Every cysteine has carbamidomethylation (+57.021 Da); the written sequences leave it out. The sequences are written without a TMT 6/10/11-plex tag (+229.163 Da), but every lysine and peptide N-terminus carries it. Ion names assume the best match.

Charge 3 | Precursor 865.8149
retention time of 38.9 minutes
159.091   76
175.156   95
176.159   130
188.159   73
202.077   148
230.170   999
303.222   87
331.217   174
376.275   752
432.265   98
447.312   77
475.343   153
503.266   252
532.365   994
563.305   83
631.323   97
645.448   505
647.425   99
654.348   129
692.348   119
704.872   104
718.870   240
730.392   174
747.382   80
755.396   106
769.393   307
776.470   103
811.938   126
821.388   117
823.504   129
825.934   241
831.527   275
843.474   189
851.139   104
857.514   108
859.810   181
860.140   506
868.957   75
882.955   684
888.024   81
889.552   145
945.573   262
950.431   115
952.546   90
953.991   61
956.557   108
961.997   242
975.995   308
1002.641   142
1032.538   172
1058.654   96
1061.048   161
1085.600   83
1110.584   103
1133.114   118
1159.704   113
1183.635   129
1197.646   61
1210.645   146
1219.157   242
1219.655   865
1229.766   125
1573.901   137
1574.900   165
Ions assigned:
y1	376.275
y2	475.343
y3	532.365
y4	645.448
y5	831.527
y6	945.573
y7	1058.654
y8	1159.704
y10++	823.504
y11++	888.024
y12++	952.546
y15++	1133.114
b1	331.217
b2	432.265
b3	563.305
b4	692.348
b5	821.388
b6	950.431
b7++	654.348
b8++	718.870
b9++	769.393
b10++	825.934
b11++	882.955
b12++	975.995
b13++	1032.538
b14++	1061.048
b15++	1110.584
a1	303.222
parent-H2O+++	859.810
parent-NH3+++	860.140
W immonium	159.091
cleaved tag	230.170
Best hit: TTMEEEKETLNWIGVK
Confidence in the match: 0.99
Modified residues: only the fixed ones
Mass error: -0.2 ppm
Precursor neutral mass: 2594.423 Da
Order not fixed by the main ion series: none

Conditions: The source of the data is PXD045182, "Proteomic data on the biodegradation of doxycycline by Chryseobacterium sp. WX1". Sample species: Chryseobacterium sp. P567. Enzyme: trypsin. Mass spectrometer Orbitrap Exploris 480, fragmentation HCD.